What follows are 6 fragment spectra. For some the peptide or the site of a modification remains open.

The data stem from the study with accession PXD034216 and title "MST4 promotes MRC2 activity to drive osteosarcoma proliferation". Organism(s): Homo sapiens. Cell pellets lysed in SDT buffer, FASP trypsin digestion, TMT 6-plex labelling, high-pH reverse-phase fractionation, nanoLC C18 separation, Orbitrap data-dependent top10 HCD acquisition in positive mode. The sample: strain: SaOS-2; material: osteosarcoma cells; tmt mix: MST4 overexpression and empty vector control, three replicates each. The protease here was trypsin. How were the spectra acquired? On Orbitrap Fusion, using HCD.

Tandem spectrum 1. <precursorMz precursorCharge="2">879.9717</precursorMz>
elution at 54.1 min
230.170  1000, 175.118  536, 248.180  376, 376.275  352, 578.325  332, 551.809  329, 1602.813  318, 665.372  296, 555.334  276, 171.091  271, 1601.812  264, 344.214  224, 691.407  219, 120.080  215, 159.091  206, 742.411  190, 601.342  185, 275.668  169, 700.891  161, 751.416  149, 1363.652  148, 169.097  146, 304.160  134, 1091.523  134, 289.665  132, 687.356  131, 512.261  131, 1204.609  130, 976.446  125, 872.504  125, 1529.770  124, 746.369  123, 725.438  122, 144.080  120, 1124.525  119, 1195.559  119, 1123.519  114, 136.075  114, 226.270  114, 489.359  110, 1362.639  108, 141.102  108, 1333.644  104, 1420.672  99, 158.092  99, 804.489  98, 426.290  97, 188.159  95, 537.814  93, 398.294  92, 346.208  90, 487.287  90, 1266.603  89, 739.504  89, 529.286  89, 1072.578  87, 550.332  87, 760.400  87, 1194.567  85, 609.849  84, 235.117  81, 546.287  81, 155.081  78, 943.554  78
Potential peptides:
* [+229.1629]-PVELGFAESAPAWR | 99%
Peak labels: 175.118 y(1); 529.286 y(4); 687.356 y(6); 1091.523 y(10); 1204.609 y(11); 1333.644 y(12); 426.290 b(2); 555.334 b(3); 725.438 b(5); 872.504 b(6); 1072.578 b(8); 158.092 y(1)-17; 512.261 y(4)-17; 398.294 a(2); 120.080 immonium F; 159.091 immonium W; 230.170 cleaved tag

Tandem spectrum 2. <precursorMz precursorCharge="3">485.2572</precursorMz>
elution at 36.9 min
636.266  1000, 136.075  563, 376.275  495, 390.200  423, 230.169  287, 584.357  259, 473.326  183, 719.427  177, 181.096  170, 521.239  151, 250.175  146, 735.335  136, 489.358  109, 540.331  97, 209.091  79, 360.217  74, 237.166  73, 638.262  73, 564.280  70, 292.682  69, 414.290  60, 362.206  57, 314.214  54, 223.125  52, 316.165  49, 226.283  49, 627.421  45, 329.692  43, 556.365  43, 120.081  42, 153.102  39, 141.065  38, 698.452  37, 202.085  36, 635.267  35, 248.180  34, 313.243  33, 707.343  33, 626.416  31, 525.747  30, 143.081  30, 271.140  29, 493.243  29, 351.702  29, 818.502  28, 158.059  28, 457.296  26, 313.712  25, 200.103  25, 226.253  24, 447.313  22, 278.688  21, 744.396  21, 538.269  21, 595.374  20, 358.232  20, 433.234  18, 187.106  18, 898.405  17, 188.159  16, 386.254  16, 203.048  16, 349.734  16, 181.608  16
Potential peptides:
* [+229.1629]-C[+57.0215]MDVYT[-18.0106]PK[+229.1629] | 90%
Peak labels: 376.275 y(1); 473.326 y(2); 237.166 y(2)^2; 556.365 y(3); 278.688 y(3)^2; 719.427 y(4); 360.217 y(4)^2; 818.502 y(5); 390.200 b(1); 521.239 b(2); 636.266 b(3); 735.335 b(4); 898.405 b(5); 351.702 y(4)-17^2; 362.206 a(1); 493.243 a(2); 707.343 a(4); 153.102 internal-T[-18.0106]P-28; 181.096 internal-T[-18.0106]P; 136.075 immonium Y; 230.169 cleaved tag

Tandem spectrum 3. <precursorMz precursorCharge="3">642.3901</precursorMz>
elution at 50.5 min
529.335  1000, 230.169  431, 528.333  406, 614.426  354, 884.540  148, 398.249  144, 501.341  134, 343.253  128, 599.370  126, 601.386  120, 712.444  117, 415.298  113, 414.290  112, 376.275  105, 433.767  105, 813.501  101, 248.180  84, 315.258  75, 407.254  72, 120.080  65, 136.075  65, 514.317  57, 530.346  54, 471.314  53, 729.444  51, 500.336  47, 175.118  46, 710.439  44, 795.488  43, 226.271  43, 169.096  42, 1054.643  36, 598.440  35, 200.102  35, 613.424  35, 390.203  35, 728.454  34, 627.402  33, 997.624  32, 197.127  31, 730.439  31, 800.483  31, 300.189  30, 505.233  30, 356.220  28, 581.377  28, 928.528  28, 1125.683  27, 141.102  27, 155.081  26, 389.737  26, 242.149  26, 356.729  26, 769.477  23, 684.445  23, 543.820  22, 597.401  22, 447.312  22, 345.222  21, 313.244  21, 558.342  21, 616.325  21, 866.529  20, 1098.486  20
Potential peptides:
* [+229.1629]-IQQLTALGAAQAT[-18.0106]AK[+229.1629] | 90%
Peak labels: 376.275 y(1); 447.312 y(2); 530.346 y(3); 601.386 y(4); 729.444 y(5); 800.483 y(6); 928.528 y(8); 343.253 b(1); 471.314 b(2); 599.370 b(3); 813.501 b(5); 884.540 b(6); 997.624 b(7); 1054.643 b(8); 1125.683 b(9); 356.220 y(5)-18^2; 795.488 b(5)-18; 866.529 b(6)-18; 315.258 a(1); 200.102 internal-GAA; 242.149 internal-ALG; 230.169 cleaved tag

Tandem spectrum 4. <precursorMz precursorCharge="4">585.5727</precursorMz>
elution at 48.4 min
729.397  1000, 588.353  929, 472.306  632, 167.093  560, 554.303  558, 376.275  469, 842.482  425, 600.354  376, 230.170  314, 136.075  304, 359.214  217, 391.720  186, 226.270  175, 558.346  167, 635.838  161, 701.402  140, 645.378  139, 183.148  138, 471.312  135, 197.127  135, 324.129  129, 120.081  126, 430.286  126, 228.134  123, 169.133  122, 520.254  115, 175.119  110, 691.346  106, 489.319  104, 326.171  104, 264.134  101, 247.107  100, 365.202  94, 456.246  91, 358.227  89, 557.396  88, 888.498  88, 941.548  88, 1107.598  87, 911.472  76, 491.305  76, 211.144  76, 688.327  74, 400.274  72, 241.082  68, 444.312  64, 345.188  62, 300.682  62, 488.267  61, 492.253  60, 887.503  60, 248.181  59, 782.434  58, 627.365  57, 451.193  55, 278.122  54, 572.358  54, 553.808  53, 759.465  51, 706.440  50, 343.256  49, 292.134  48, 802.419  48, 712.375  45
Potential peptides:
* [+229.1629]-ELQELVQYPVEH[+57.0215]PDK[+229.1629] | 75%
Peak labels: 376.275 y(1); 491.305 y(2); 588.353 y(3); 782.434 y(4); 391.720 y(4)^2; 911.472 y(5); 456.246 y(5)^2; 1107.598 y(7); 554.303 y(7)^2; 635.838 y(8)^2; 359.214 b(1); 600.354 b(3); 729.397 b(4); 842.482 b(5); 941.548 b(6); 691.346 y(9)-17^2; 712.375 b(4)-17; 572.358 a(3); 701.402 a(4); 169.133 internal-PV-28; 197.127 internal-PV; 228.134 internal-VQ; 324.129 internal-EH[+57.0215]; 326.171 internal-PVE; 520.254 internal-PVEH[+57.0215]; 136.075 immonium Y; 230.170 cleaved tag

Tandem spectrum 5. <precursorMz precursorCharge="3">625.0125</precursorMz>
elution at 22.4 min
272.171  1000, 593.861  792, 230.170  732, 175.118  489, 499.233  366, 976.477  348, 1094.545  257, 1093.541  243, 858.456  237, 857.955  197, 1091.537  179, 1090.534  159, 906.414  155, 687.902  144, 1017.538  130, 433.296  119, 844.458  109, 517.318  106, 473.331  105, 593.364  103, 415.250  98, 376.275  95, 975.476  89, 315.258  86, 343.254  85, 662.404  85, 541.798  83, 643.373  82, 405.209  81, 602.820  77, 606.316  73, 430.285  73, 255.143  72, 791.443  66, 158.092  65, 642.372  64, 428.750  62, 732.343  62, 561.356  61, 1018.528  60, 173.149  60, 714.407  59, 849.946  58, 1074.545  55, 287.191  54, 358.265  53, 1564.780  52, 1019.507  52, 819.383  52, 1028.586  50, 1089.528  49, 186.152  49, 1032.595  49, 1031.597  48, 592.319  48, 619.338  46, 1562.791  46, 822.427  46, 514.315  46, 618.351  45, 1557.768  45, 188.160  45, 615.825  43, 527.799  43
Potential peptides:
* [+229.1629]-D[-18.0106]GDK[+229.1629]PEETQGK[+229.1629] | 45%
* [+229.1629]-DGD[-18.0106]K[+229.1629]PEETQGK[+229.1629] | 45%
The site of the modification is ambiguous.
Peak labels, taking the likeliest candidate: 376.275 y(1); 433.296 y(2); 561.356 y(3); 662.404 y(4); 791.443 y(5); 1017.538 y(7); 687.902 y(8)^2; 499.233 b(3); 428.750 b(4)^2; 541.798 b(6)^2; 606.316 b(7)^2; 358.265 y(1)-18; 619.338 parent-17^3; 230.170 cleaved tag

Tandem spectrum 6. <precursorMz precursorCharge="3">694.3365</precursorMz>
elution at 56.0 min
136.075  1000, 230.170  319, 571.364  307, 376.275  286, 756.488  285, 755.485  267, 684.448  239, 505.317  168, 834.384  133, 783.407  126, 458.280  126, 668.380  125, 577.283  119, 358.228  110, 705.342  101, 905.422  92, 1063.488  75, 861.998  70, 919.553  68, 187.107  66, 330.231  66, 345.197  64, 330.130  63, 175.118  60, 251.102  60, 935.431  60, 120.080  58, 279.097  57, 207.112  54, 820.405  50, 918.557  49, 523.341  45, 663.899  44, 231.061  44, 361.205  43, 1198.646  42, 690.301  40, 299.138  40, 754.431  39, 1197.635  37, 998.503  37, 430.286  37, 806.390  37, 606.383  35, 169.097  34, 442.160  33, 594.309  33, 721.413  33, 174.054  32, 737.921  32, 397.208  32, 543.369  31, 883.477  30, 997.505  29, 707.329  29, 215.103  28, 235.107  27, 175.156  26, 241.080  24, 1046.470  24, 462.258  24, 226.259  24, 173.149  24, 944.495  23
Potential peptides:
* [+229.1629]-MTDQEAIQDLWQW[+31.9898]R | 20%
* [+229.1629]-MTDQEAIQDLW[+31.9898]QWR | 15%
The site of the modification is ambiguous.
Peak labels, taking the likeliest candidate: 175.118 y(1); 707.329 y(4); 820.405 y(5); 935.431 y(6); 1063.488 y(7); 361.205 b(1); 462.258 b(2); 577.283 b(3); 705.342 b(4); 834.384 b(5); 905.422 b(6); 690.301 y(4)-17; 1046.470 y(7)-17; 806.390 a(5); 230.170 cleaved tag